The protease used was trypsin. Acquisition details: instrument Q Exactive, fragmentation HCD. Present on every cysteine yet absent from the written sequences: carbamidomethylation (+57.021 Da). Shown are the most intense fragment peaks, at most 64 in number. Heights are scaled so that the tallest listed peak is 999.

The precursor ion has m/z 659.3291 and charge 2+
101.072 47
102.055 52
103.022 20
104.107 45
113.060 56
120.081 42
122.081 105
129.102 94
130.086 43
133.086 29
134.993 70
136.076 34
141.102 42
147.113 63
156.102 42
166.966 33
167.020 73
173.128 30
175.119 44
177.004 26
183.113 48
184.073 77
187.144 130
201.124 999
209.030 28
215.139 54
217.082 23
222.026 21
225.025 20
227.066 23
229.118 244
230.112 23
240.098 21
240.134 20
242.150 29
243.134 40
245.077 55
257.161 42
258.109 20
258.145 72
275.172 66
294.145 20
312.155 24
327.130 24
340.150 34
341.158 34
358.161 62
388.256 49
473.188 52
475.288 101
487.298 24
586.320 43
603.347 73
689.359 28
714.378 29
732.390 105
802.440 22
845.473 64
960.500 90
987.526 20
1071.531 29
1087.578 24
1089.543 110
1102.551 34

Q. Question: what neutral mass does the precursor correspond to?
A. 1316.644 Da; that is (m/z − 1.00728) times 2.

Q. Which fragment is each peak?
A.
y(1): 147.113
y(2): 275.172
y(3): 388.256
y(4): 475.288
y(5): 603.347
y(6): 732.390
y(7): 845.473
y(8): 960.500
y(9): 1089.543
b(2): 229.118
b(3): 358.161
b(4): 473.188
y(1)-H2O: 129.102
y(1)-NH3: 130.086
y(2)-H2O: 257.161
y(2)-NH3: 258.145
y(5)-NH3: 586.320
y(6)-H2O: 714.378
y(9)-H2O: 1071.531
b(3)-H2O: 340.150
a(2): 201.124
internal IE-CO: 215.139
internal ED-CO: 217.082
internal ED-H2O: 227.066
internal EQ-CO: 230.112
internal EQ-H2O: 240.098
internal LQ: 242.150
internal IE: 243.134
internal ED: 245.077
internal EQ: 258.109
imm(Q): 101.072
imm(E): 102.055

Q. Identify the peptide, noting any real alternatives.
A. DIEDLEQSLQK (high)